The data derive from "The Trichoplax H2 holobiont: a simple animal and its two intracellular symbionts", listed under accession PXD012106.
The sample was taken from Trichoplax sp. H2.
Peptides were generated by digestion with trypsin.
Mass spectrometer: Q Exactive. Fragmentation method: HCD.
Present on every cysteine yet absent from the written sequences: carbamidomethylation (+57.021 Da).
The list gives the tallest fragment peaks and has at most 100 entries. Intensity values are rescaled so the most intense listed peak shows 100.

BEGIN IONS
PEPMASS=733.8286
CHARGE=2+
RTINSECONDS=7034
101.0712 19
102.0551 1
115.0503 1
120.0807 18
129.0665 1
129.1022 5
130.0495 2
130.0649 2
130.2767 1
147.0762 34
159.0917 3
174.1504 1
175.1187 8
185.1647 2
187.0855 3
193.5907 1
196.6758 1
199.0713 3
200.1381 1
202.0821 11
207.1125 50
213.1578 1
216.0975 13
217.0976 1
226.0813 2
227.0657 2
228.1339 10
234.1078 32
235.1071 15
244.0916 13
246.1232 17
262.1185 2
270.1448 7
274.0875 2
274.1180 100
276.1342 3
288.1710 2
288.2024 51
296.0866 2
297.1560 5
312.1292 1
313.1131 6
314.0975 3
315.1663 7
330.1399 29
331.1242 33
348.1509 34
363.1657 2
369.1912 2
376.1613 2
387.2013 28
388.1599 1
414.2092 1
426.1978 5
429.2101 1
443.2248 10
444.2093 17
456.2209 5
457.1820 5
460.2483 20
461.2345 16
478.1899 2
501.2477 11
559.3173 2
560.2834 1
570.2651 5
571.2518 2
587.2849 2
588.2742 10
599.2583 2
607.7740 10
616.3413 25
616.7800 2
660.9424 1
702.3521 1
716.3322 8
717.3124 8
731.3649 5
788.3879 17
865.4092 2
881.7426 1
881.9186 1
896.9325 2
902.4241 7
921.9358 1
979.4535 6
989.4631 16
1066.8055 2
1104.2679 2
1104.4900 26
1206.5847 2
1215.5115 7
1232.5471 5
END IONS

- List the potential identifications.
  SFQDSNGDGVGDLR
Confidence: 99%

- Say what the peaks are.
  y2 288.20
a2 207.11
internal QDS 331.12
y11 1104.49
y6 616.34
y4 460.25
immonium Q 101.07
immonium F 120.08
y8 788.39
y10 989.46
b2 235.11
y4-17 443.22
y12-18^2 607.77
y1 175.12
y9 902.42
y12-17 1215.51
internal QDS-18 313.11
y7 731.36
y12 1232.55
b4 478.19
b3 363.17
y12^2 616.78
y5 559.32
b2-18 217.10
Likely also present: FNNINYQVGENR, charge 2, m/z 734.35; its peaks: b2 262.12, b3 376.16, y6 702.35, y7 865.41, y8 979.45, y10 1206.58